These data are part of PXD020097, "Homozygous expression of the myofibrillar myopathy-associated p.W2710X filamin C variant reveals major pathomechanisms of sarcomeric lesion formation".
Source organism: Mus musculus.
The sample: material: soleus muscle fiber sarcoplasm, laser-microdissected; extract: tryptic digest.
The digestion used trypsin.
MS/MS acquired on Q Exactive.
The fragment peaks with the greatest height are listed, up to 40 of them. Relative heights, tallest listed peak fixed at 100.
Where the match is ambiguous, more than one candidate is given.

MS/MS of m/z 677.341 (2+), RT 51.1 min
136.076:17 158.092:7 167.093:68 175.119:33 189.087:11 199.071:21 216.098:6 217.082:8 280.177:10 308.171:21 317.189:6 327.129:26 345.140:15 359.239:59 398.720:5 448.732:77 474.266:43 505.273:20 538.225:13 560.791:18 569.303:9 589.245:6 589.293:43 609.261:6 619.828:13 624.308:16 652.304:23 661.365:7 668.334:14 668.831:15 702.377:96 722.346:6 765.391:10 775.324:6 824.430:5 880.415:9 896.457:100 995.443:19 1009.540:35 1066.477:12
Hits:
  DTQLH(+57.02)LDDALR, 90%
Intensity explained: 85%
Backbone bonds with an ion: 10 of 10
Order not shown by the fragments: none
Peak assignments: y7 (896.457); y6 (702.377); y7^2 (448.732); y3 (359.239); y5 (589.293); y4 (474.266); y8 (1009.540); y1 (175.119); b3-18 (327.129); b5 (652.304); b2-18 (199.071); internal LH(+57.02) (308.171); y8^2 (505.273); b8 (995.443); y9-17^2 (560.791); a5 (624.308); b3 (345.140); parent-17^2 (668.831); parent-18^2 (668.334); y10^2 (619.828); internal H(+57.02)LDD (538.225); b9 (1066.477); a2 (189.087); b6 (765.391); internal LH(+57.02)-28 (280.177); y9^2 (569.303); b7 (880.415); b2 (217.082); y1-17 (158.092)